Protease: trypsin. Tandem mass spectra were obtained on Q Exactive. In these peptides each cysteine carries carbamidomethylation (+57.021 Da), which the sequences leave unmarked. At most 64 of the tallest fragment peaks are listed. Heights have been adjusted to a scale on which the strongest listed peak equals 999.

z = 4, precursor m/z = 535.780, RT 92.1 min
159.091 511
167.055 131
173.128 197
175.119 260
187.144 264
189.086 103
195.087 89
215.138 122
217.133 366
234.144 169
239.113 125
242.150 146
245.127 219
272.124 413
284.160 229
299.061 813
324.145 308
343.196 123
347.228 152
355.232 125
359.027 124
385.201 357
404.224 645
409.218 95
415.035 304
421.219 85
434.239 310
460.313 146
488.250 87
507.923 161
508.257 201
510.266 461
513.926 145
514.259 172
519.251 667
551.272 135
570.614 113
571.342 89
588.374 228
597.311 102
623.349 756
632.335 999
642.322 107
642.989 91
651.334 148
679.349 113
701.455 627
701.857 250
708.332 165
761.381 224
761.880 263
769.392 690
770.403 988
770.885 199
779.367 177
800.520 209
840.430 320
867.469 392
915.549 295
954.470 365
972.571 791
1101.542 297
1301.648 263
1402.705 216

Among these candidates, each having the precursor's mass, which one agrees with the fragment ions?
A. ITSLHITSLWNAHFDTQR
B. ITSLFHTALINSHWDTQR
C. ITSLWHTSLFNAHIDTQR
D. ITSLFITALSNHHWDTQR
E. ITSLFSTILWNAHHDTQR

Chosen: C (ITSLWHTSLFNAHIDTQR).

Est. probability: 99%
Matched peaks: immonium W = 159.09, y1+ = 175.12, a2+ = 187.14, int(TS) = 189.09, b2+ = 215.14, int(HT) = 239.11, b3-H2O+ = 284.16, int(WH) = 324.15, y6++ = 385.20, y3+ = 404.22, int(TSLW) = 488.25, y13+++ = 513.93, y13+++ iso1 = 514.26, y4+ = 519.25, y9++ = 551.27, y5+ = 632.34, b11-NH3++ = 642.32, y11++ = 651.33, y12++ = 701.86, y13-H2O++ = 761.38, y13-H2O++ iso1 = 761.88, y6+ = 769.39, y7+ = 840.43, y8+ = 954.47, y9+ = 1101.54, y11+ = 1301.65, y12+ = 1402.71